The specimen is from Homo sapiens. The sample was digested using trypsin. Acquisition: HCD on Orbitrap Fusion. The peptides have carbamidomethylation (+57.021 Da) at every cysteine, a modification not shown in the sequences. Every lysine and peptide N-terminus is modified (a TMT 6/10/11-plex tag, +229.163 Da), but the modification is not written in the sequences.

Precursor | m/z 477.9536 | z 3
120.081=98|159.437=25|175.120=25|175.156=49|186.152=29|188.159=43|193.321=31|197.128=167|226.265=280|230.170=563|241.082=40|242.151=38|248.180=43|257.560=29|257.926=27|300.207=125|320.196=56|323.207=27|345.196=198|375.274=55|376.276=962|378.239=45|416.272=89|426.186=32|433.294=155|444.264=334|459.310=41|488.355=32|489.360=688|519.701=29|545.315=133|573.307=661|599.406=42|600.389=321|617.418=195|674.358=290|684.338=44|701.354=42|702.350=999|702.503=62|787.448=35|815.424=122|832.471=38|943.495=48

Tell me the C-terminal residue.
Lysine, K.

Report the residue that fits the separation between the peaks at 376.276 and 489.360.
A difference of 113.084 is observed; it matches leucine or isoleucine (L/I), residue mass 113.084.

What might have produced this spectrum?
DVEELQLK, 99%

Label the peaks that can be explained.
702.350 [b4+], 376.276 [y1+], 489.360 [y2+], 573.307 [b3+], 230.170 [whole tag], 444.264 [b2+], 600.389 [y3-NH3+], 674.358 [a4+], 345.196 [b1+], 617.418 [y3+], 545.315 [a3+], 416.272 [a2+], 943.495 [b6+], 684.338 [b4-H2O+], 599.406 [y3-H2O+], 242.151 [int(LQ)]

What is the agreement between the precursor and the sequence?
The error is +0.2 ppm relative to the theoretical m/z of 477.9535.